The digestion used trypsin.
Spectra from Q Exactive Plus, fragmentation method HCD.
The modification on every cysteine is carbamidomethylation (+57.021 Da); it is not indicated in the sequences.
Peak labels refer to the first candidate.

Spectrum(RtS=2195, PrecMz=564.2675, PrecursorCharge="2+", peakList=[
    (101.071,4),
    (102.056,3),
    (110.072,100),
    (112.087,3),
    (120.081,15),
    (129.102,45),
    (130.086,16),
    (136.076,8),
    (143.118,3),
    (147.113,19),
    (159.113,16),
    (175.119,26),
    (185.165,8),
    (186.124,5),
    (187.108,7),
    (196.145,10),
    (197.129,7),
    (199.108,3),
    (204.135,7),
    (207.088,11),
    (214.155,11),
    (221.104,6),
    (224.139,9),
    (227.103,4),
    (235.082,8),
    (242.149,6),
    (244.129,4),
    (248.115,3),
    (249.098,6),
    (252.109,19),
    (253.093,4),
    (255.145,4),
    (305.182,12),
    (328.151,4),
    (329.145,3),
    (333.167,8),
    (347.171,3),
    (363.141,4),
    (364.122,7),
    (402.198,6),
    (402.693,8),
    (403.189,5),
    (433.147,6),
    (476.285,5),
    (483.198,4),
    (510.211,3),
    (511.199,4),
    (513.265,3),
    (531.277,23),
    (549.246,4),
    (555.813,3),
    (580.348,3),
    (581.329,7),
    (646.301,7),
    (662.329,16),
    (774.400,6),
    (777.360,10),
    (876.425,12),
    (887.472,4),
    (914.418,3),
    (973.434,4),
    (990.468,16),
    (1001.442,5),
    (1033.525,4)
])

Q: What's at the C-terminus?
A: Arginine [R].

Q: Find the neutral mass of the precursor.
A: 1126.520 Da. Working: subtract the proton mass 1.00728 from the m/z, then multiply by 2.

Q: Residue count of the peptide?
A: Peptide length = 9 residues.

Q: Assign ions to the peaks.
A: [(175.12, "y1+ +R"), (549.25, "y4+ +VCD"), (662.33, "y5+ +L"), (777.36, "y6+ +D"), (876.43, "y7+ +V"), (990.47, "y8+ +N"), (252.11, "b2+ +HN"), (433.15, "y3-NH3+"), (973.43, "y8-NH3+"), (235.08, "b2-NH3+"), (333.17, "b3-H2O+"), (329.15, "internal NVD"), (110.07, "imm. H"), (112.09, "imm. R-NH3")]

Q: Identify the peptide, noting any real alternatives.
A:
#1 HNVDLVCDR, near certain, 99%

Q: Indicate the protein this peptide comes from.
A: S-alkyl-thiohydroximate lyase SUR1 (SUR1, Q9SIV0), residues 345 to 353 (shared; other genes: 2).